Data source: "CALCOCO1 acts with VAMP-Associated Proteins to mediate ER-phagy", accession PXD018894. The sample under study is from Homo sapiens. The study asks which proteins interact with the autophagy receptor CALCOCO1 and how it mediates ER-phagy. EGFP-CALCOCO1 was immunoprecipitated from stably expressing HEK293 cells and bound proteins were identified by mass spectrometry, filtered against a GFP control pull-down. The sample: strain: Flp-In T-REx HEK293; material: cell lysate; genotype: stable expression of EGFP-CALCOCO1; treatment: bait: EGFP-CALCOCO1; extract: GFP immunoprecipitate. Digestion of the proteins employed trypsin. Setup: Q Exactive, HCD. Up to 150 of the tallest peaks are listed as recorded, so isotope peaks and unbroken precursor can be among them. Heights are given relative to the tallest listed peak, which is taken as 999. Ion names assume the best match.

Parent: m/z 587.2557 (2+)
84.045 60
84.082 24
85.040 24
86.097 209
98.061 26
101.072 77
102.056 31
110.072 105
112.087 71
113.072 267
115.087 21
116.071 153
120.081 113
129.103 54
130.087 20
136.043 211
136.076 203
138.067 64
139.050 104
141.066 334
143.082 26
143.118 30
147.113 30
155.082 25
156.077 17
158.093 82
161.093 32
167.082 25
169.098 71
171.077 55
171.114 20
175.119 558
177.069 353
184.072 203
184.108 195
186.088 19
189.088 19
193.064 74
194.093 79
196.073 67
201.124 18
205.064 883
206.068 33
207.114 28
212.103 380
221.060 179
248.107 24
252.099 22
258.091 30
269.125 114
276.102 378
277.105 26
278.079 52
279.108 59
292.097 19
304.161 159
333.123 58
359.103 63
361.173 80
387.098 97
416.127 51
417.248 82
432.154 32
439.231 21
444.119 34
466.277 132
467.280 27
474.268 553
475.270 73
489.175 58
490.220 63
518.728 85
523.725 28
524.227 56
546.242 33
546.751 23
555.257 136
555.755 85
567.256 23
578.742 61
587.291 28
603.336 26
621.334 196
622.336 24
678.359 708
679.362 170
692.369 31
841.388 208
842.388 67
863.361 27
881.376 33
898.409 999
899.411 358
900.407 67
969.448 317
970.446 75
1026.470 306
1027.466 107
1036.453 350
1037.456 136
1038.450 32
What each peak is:
imm E-H2O: 84.045
imm L/I: 86.097
imm E: 102.056
imm R-NH3: 112.087
imm F: 120.081
b2-CH4SO: 141.066
int(GL-CO): 143.118
y1-NH3: 158.093
int(GL): 171.114
y1: 175.119
a2: 177.069
int(GAG): 186.088
int(GM[Dioxidation]-CO): 193.064
b2: 205.064
b2 isotope: 206.068
b3-CH4SO: 212.103
int(GM[Dioxidation]): 221.060
a3: 248.107
b3-H2O: 258.091
b4-CH4SO: 269.125
b3: 276.102
b3 isotope: 277.105
int(GM[Dioxidation]G): 278.079
int(AGM[Dioxidation]): 292.097
y2: 304.161
b4: 333.123
y3: 417.248
b5-CH4SO: 432.154
y4: 474.268
y4 isotope: 475.270
b6-CH4SO: 489.175
p-CH4SO++: 555.257
p-CH4SO++ isotope: 555.755
p-NH3++: 578.742
y5: 621.334
y5 isotope: 622.336
y6: 678.359
y6 isotope: 679.362
y7: 841.388
y7 isotope: 842.388
y8-NH3: 881.376
y8: 898.409
y8 isotope: 899.411
y8 2nd isotope: 900.407
y9: 969.448
y9 isotope: 970.446
y10: 1026.470
y10 isotope: 1027.466
Match: M[Oxidation]GAGM[Dioxidation]GFGLER (90%)
Modifications: oxidation on M1 and dioxidation on M5
Elemental formula: C47H76N14O17S2
Error: +1.2 ppm
Explained intensity: 70%
Cleavages seen: 10 of 10
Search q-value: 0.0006
Protein's organism: Homo sapiens
Measured neutral mass: 1172.497 Da